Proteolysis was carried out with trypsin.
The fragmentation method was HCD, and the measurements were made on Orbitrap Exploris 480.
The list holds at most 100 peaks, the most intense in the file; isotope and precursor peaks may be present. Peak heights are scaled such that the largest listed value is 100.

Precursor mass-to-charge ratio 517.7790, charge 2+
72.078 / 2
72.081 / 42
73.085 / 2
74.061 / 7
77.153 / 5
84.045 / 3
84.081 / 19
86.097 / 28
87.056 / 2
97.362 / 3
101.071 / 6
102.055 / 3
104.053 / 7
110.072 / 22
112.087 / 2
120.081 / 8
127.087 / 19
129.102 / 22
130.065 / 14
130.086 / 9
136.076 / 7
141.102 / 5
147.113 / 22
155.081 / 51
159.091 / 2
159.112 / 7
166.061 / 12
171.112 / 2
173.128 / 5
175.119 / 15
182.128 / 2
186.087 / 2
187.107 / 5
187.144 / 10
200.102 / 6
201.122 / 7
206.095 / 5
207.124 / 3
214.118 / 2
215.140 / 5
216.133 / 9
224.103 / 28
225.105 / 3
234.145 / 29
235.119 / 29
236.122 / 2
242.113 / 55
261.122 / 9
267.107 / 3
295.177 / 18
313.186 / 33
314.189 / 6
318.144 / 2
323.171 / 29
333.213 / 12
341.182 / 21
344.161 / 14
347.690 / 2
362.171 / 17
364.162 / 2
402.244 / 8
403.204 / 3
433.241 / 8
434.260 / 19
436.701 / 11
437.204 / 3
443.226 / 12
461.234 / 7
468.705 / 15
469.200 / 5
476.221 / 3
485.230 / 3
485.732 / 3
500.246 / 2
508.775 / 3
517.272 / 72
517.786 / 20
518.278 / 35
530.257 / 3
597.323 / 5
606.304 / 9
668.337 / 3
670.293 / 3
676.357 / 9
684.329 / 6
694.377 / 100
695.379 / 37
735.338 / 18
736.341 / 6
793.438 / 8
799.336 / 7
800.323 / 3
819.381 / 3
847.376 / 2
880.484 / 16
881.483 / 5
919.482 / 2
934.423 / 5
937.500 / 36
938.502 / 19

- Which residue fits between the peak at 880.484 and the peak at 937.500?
  The difference is 57.016, which corresponds to glycine (G), residue mass 57.021.

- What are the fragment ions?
  72.08 imm(V), 73.09 imm(V) iso1, 74.06 imm(T), 84.08 imm(K-NH3), 127.09 a(2), 129.10 y(1)-H2O, 130.09 y(1)-NH3, 136.08 imm(Y), 147.11 y(1), 155.08 b(2), 159.11 int SV-CO, 173.13 int TV-CO, 187.11 int SV, 201.12 int TV, 214.12 a(3), 216.13 y(2)-H2O, 224.10 b(3)-H2O, 225.11 b(3)-H2O iso1, 234.15 y(2), 242.11 b(3), 261.12 int PY, 313.19 a(4), 314.19 a(4) iso1, 323.17 b(4)-H2O, 333.21 y(3), 341.18 b(4), 344.16 int PYT-H2O, 347.69 y(6)²⁺, 362.17 int PYT, 434.26 y(4), 508.78 parent-H2O²⁺, 597.32 y(5), 684.33 b(7)-H2O, 694.38 y(6), 695.38 y(6) iso1, 793.44 y(7), 880.48 y(8), 881.48 y(8) iso1, 919.48 y(9)-H2O, 937.50 y(9), 938.50 y(9) iso1

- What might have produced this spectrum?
  PGSVPYTVSK, confident

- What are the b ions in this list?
  b2, b3 and b4.

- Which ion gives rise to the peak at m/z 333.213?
  The peak at m/z 333.213 belongs to y(3), i.e. the last 3 residues (VSK), charge 1+.

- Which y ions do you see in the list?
  y1, y2, y3, y4, y5, y6, y7, y8 and y9.

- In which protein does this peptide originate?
  Short-chain dehydrogenase/reductase SDR (Pden_2754, A1B5P4), residues 144 to 153.